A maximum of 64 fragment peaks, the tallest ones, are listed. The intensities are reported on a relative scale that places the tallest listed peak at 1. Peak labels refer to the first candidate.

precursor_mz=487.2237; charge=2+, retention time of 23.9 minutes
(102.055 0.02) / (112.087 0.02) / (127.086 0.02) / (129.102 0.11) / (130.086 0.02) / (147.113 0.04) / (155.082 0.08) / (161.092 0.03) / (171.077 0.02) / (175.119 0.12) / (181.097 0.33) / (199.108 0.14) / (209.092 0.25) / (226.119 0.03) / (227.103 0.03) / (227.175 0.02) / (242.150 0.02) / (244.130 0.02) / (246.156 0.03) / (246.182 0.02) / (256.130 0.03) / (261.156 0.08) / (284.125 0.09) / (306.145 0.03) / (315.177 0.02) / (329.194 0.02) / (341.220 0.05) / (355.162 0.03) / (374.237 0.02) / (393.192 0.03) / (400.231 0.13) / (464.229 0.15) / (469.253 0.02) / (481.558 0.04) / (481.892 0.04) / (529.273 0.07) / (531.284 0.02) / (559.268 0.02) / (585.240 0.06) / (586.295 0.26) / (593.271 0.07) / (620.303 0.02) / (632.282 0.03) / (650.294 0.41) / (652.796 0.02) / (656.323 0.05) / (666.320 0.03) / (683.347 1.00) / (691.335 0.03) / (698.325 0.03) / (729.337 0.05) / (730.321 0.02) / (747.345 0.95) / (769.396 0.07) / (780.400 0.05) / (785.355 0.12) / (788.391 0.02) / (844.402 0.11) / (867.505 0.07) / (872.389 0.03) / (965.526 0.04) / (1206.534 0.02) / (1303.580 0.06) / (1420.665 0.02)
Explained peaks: 175.12 [y1 +R] | 246.16 [y2 +A] | 393.19 [y3 +M[+15.9949]] | 464.23 [y4 +A] | 593.27 [y5 +E] | 650.29 [y6 +G] | 747.35 [y7 +P] | 844.40 [y8 +P] | 227.10 [b2 +EP] | 329.19 [y3-CH4SO] | 400.23 [y4-CH4SO] | 529.27 [y5-CH4SO] | 586.30 [y6-CH4SO] | 632.28 [y6-H2O] | 683.35 [y7-CH4SO] | 729.34 [y7-H2O] | 730.32 [y7-NH3] | 780.40 [y8-CH4SO] | 209.09 [b2-H2O] | 306.15 [b3-H2O] | 102.06 [a1] | 199.11 [a2] | 127.09 [int(PG-CO)] | 155.08 [int(PG)] | 284.13 [int(PGE)] | 355.16 [int(PGEA)] | 112.09 [imm R-NH3]
Call: EPPGEAM[+15.9949]AR
Estimated probability: 99%
PTMs: oxidation on M7 | Formula: C39H64N12O15S | Calculated mass: 972.4335 Da | Mass error: -0.7 ppm | Bonds covered: 8 of 8 | Measured neutral mass: 972.433 Da | Order taken from the database: none

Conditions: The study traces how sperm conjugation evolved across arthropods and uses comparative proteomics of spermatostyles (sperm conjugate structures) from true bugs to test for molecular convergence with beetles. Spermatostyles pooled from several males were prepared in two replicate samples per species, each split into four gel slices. Proteolysis: trypsin. The mass spectrometer used for acquisition was Orbitrap Fusion Lumos.